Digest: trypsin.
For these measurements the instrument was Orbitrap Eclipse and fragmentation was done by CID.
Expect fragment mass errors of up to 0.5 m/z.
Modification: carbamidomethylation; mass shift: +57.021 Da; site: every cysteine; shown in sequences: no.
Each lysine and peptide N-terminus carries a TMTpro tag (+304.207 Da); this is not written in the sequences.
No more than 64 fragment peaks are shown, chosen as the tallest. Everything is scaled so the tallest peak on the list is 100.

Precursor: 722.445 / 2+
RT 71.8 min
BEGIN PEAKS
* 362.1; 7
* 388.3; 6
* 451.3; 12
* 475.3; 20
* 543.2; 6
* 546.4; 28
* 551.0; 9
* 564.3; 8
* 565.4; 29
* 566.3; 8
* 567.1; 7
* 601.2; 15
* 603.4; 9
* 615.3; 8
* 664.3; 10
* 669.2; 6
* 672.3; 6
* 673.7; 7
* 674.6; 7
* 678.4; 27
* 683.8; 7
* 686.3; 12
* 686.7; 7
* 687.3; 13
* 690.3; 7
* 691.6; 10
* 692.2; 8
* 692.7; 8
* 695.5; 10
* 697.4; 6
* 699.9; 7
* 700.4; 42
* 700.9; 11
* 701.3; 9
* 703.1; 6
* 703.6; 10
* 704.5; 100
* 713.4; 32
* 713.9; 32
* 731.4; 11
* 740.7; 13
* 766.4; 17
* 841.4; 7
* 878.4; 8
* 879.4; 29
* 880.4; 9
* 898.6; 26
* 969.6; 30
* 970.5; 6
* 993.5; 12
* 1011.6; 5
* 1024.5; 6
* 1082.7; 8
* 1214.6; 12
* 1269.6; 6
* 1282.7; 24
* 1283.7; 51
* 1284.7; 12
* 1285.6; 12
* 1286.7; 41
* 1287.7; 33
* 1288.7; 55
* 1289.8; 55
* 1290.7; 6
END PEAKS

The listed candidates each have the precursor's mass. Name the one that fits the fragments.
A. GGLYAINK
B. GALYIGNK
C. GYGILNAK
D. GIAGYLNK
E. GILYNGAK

D
Matched b and y ion counts: 9 for A, 9 for B, 5 for C, 14 for D and 6 for E.

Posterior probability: 0.99
Explained peaks: 451.3 y_1 | 565.4 y_2 | 678.4 y_3 | 841.4 y_4 | 898.6 y_5 | 969.6 y_6 | 1082.7 y_7 | 362.1 b_1 | 475.3 b_2 | 546.4 b_3 | 603.4 b_4 | 766.4 b_5 | 879.4 b_6 | 993.5 b_7 | 713.4 precursor-H2O^2+ | 566.3 y_2 13C | 880.4 b_6 13C | 970.5 y_6 13C